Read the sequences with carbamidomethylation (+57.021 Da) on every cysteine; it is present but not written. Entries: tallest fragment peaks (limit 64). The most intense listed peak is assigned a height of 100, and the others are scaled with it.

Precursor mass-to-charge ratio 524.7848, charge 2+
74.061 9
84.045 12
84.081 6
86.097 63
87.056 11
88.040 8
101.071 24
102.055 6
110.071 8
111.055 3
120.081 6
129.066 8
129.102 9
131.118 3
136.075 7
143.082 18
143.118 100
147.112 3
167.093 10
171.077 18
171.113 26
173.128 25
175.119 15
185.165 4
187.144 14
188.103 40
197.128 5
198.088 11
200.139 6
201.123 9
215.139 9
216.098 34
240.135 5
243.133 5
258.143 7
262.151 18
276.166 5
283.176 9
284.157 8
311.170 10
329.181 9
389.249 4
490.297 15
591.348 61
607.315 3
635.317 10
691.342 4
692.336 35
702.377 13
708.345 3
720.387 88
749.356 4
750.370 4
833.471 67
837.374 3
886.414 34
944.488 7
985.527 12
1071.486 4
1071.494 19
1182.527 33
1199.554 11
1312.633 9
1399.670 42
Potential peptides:
1. NTLETTLTR 99%
PTMs: none; Formula: C43H77N13O17; Monoisotopic mass: 1047.5560 Da; Share of listed intensity explained: 46%; Cleavages seen: 7 of 8; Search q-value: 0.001; Measured neutral mass: 1047.555 Da; Peptide ends: one end was not made by the enzyme
Fragment annotation:
- Imm-T, 74.06
- Imm-E-H2O, 84.05
- Imm-L/I, 86.10
- a1, 87.06
- Imm-E, 102.06
- y1, 175.12
- TL-CO internal, 187.14
- a2, 188.10
- TL-H2O internal, 197.13
- b2-H2O, 198.09
- TL internal, 215.14
- b2, 216.10
- LE internal, 243.13
- y2, 276.17
- b3-H2O, 311.17
- b3, 329.18
- y3, 389.25
- y4, 490.30
- y5, 591.35
- y6-H2O, 702.38
- y6, 720.39
- y7, 833.47

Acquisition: The sample was taken from Arabidopsis thaliana. Conditions of this sample: material: seedlings; time: 14 days; extract: anti-GFP co-immunoprecipitate. Proteolytic enzyme: trypsin. The mass spectrometer was Q Exactive. Where isotope peaks gave a fragment's charge, it was converted to its singly charged m/z.